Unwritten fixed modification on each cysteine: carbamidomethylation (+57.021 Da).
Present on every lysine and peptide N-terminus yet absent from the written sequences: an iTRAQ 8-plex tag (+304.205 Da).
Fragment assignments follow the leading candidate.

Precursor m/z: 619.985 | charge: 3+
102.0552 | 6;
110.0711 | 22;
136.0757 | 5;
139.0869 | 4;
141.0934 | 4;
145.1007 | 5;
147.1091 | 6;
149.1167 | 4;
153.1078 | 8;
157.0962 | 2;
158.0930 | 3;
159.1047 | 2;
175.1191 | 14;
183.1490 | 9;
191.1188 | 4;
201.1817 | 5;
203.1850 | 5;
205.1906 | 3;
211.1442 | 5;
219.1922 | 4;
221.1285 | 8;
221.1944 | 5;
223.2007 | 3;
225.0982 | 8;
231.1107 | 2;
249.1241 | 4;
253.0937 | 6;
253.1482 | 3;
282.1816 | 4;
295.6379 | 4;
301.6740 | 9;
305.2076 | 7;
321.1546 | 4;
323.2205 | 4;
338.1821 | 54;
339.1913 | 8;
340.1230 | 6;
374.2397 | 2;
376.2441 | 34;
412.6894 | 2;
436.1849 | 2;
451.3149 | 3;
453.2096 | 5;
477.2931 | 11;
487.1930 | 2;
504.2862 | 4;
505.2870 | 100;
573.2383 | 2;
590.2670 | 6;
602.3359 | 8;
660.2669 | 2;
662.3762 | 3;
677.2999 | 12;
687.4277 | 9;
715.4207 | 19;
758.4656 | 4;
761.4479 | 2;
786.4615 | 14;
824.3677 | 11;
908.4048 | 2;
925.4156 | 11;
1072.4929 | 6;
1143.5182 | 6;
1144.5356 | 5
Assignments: immonium E 102.0552, immonium H 110.0711, immonium Y 136.0757, y1-NH3 158.0930, y1 175.1191, PL-CO internal 183.1490, PL internal 211.1442, FT-CO internal 221.1285, SH internal 225.0982, FT-H2O internal 231.1107, FT internal 249.1241, HD internal 253.0937, PLA internal 282.1816, y4(2+) 295.6379, y2-NH3 321.1546, y2 338.1821, SHD internal 340.1230, b1 376.2441, y6(2+) 412.6894, y3-NH3 436.1849, y3 453.2096, a2 477.2931, FSHD internal 487.1930, b2 505.2870, y4-NH3 573.2383, y4 590.2670, y5-NH3 660.2669, y5 677.2999, b4 715.4207, a5 758.4656, b5 786.4615, y6 824.3677, y7 925.4156, y8 1072.4929, y9 1143.5182
Matches:
- AEPLAFTFSHDYR (confident)
Mods: only the fixed ones
Molecular formula: C79[13C]7H124N21[15N]O24
Cleavages seen: 11 of 12
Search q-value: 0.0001
Source protein: Apolipoprotein B (APOB, A0A452EWI1)
Organism: Capra hircus
Observed mass: 1856.933 Da
Order not shown by the fragments: P3-L4

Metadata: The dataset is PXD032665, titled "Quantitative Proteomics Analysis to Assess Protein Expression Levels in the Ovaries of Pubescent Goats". Sample origin: Capra hircus. Recorded for this sample: strain: Anhui white goat; material: ovary; itraq mix: prepubertal and pubertal ovaries. The digesting enzyme was trypsin. Spectrometer: Q Exactive HF.